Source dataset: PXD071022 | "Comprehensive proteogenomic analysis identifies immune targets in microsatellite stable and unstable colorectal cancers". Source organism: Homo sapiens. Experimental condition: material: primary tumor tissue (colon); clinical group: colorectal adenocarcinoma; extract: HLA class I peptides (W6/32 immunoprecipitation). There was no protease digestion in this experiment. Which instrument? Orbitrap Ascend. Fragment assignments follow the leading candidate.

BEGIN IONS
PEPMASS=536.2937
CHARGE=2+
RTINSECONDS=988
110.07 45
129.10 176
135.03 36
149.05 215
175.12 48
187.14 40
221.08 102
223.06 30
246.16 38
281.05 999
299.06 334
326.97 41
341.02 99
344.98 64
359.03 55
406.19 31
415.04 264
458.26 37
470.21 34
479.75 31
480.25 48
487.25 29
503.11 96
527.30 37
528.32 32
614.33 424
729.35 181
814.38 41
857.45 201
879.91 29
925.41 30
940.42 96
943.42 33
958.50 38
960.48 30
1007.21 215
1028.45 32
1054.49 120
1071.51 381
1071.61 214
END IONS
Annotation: {"175.12": "y1 +R", "246.16": "y2 +A", "614.33": "y6", "729.35": "y7 +D", "857.45": "y8 +K", "958.50": "y9 +T", "479.75": "y9++", "458.26": "b4", "187.14": "a2"}
Peptide call: ITKDPAAEAR
Estimated probability: 99%
Molecular formula: C45H78N14O16; Calculated monoisotopic mass: 1070.5720 Da; Precursor error: +0.8 ppm; Matched intensity: 21%; Bonds covered: 6 of 9; Measured neutral mass: 1070.573 Da; Residues the ladder does not order: P5-E8